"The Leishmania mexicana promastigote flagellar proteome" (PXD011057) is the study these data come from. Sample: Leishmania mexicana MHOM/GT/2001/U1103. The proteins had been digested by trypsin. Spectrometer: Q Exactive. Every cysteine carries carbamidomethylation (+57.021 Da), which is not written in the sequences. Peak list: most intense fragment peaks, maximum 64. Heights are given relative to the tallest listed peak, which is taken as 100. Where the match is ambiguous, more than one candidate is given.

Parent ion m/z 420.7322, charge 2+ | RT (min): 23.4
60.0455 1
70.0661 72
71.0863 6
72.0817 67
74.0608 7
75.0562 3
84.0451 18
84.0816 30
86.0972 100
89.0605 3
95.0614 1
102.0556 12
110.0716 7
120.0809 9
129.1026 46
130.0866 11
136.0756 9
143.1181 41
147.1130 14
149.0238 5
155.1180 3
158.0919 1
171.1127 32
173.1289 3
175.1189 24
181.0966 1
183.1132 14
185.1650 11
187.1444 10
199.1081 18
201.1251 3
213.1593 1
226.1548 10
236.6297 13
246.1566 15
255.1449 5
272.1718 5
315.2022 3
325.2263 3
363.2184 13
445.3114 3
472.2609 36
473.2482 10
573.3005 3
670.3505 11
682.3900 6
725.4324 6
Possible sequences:
1) GIPTPEAR	0.99
Calculated mass: 839.4501 Da
Bonds covered: 5 of 7
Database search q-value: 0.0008
Peaks accounted for:
60.0455 1 none
70.0661 72 P immonium
71.0863 6 none
72.0817 67 none
74.0608 7 T immonium
75.0562 3 none
84.0451 18 E-H2O immonium
84.0816 30 none
86.0972 100 L/I immonium
89.0605 3 none
95.0614 1 none
102.0556 12 E immonium
110.0716 7 none
120.0809 9 none
129.1026 46 none
130.0866 11 none
136.0756 9 none
143.1181 41 a2
147.1130 14 none
149.0238 5 none
155.1180 3 none
158.0919 1 y1-NH3
171.1127 32 b2
173.1289 3 none
175.1189 24 y1
181.0966 1 internal PT-H2O
183.1132 14 none
185.1650 11 none
187.1444 10 none
199.1081 18 internal PT
201.1251 3 none
213.1593 1 none
226.1548 10 none
236.6297 13 y4^2
246.1566 15 y2
255.1449 5 none
272.1718 5 none
315.2022 3 none
325.2263 3 none
363.2184 13 none
445.3114 3 none
472.2609 36 none
473.2482 10 none
573.3005 3 y5
670.3505 11 y6
682.3900 6 none
725.4324 6 none